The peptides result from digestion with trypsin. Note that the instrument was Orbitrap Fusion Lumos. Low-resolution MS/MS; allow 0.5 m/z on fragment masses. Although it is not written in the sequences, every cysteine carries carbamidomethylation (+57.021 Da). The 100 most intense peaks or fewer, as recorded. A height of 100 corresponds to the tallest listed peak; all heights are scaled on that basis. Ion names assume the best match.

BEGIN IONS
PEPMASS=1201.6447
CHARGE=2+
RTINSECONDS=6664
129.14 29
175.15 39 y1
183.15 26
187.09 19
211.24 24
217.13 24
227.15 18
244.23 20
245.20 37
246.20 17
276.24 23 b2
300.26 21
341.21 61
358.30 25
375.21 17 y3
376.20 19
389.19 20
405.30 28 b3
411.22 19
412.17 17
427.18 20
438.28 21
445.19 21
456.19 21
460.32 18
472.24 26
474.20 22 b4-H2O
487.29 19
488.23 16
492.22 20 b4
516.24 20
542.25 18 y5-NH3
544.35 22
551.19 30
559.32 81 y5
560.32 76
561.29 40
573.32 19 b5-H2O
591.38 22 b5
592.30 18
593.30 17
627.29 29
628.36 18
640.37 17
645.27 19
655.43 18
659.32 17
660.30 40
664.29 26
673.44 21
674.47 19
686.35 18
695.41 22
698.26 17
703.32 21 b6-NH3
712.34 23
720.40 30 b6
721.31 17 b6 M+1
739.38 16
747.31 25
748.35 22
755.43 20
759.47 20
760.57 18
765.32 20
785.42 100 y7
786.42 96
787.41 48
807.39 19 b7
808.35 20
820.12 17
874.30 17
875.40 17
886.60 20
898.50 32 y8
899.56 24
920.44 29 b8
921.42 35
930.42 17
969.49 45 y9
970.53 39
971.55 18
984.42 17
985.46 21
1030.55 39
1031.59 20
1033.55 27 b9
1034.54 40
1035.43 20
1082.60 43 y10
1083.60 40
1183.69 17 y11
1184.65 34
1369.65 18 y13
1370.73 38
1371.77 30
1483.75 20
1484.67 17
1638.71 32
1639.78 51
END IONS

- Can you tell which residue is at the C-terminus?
  R (arginine).

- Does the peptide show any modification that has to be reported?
  No, none.

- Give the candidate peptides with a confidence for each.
  * FKESVESILGETLALPEALAER (0.99)

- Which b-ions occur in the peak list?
  b2, b3, b4, b5, b6, b7, b8 and b9.

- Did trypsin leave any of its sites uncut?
  n = 1; after K2.